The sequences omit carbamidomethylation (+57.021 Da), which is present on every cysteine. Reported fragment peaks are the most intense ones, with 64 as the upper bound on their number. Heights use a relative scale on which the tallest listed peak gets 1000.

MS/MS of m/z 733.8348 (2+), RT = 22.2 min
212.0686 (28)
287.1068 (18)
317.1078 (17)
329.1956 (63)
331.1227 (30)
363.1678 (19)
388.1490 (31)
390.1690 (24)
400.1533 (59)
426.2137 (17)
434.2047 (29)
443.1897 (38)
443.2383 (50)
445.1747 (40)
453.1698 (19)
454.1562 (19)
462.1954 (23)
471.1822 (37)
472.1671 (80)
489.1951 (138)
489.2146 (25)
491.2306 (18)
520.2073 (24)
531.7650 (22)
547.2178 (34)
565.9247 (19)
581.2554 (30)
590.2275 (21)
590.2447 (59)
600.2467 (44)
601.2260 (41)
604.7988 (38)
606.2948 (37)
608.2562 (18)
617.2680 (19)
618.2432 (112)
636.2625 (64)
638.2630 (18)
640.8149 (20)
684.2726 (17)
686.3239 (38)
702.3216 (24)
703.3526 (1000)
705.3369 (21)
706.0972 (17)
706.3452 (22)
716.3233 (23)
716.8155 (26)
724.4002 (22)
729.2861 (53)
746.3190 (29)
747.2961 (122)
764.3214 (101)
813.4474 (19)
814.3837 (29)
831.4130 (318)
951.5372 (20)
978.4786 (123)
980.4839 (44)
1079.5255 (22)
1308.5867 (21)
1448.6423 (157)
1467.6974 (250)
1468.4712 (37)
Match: ASDNTFQPYNGPR (very strong)
Monoisotopic mass: 1465.6586 Da | Bond coverage: 8 of 12
Marked peaks:
internal SDN	317.1078
y3+	329.1956
internal DNT	331.1227
internal NTF	363.1678
b4+	388.1490
y4-NH3+	426.2137
y4+	443.2383
b5-H2O+	471.1822
b5-NH3+	472.1671
b5+	489.1951
y5+	606.2948
b6+	636.2625
y6-NH3+	686.3239
y6+	703.3526
b7-H2O+	746.3190
b7-NH3+	747.2961
b7+	764.3214
y7-NH3+	814.3837
y7+	831.4130
y8+	978.4786
y9+	1079.5255
y11+	1308.5867

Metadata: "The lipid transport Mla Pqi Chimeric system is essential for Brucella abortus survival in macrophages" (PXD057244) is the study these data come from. Biological source: Brucella abortus. The sample: material: cell lysate; extract: Strep-tag affinity pull-down of MpcA (MagStrep XT beads). Cleaved with trypsin. Run on timsTOF Pro.